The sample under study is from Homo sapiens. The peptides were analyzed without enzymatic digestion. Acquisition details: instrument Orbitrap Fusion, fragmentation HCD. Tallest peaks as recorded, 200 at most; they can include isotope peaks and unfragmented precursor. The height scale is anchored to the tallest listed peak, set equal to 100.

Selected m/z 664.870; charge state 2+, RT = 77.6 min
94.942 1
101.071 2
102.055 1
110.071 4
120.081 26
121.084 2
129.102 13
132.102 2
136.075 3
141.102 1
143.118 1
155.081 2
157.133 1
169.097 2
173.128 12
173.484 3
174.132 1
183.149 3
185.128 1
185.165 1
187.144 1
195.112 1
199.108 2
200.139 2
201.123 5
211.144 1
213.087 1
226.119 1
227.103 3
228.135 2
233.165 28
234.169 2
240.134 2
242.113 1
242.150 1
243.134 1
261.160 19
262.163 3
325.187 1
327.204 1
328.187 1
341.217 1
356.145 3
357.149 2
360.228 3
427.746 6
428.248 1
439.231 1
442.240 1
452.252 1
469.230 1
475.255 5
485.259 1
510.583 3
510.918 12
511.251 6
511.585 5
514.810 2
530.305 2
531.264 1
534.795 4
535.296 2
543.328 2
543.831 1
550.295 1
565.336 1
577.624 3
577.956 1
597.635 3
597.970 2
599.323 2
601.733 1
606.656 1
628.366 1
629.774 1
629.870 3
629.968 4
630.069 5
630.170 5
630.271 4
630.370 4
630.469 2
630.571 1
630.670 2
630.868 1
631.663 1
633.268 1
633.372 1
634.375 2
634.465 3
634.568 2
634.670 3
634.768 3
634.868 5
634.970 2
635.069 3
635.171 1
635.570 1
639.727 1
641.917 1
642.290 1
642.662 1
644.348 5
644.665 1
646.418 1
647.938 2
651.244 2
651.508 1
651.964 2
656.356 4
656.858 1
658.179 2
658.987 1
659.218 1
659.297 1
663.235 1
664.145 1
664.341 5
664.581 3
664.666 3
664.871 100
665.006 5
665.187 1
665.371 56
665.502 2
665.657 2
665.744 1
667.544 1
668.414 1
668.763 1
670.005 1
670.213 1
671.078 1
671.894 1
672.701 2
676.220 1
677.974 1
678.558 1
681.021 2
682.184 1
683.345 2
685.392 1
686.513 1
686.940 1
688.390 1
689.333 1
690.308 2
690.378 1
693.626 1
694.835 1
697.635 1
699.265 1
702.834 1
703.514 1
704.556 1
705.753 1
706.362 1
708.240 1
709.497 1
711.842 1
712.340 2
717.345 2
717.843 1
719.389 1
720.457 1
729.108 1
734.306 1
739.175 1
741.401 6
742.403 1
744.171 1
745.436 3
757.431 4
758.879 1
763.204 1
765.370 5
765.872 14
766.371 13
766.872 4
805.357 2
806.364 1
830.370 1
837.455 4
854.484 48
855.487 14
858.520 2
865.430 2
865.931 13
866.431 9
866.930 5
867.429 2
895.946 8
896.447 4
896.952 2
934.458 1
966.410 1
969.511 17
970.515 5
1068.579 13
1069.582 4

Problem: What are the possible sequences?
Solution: FLVDPLNNQRL, probability 99%

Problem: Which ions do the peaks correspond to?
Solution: 132.10 (y1), 530.31 (y4), 644.35 (y5), 757.43 (y6), 854.48 (y7), 427.75 (y7(2+)), 969.51 (y8), 485.26 (y8(2+)), 1068.58 (y9), 534.80 (y9(2+)), 261.16 (b2), 360.23 (b3), 475.26 (b4), 685.39 (b6), 599.32 (b10(2+)), 837.46 (y7-NH3), 233.17 (a2), 656.36 (parent-NH3(2+)), 664.87 (parent(2+)), 183.15 (internal PL-CO), 200.14 (internal LN-CO), 211.14 (internal PL), 213.09 (internal DP), 228.14 (internal LN), 325.19 (internal PLN), 328.19 (internal LVD), 357.15 (internal NNQ), 439.23 (internal PLNN), 101.07 (Imm-Q), 120.08 (Imm-F), 121.08 (Imm-F iso1), 234.17 (a2 iso1), 262.16 (b2 iso1), 428.25 (y7(2+) iso1), 535.30 (y9(2+) iso1), 656.86 (parent-NH3(2+) iso1), 665.37 (parent(2+) iso1), 855.49 (y7 iso1), 970.52 (y8 iso1), 1069.58 (y9 iso1)

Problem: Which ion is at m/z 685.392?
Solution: The signal at m/z 685.392 corresponds to b6, namely the first 6 residues (FLVDPL), charge 1+.

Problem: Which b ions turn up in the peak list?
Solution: b2, b3, b4, b6 and b10.

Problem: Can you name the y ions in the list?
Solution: y1, y4, y5, y6, y7, y8 and y9.

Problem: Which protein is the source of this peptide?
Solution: Epiplakin (EPPK1, P58107), residues 1288 to 1298.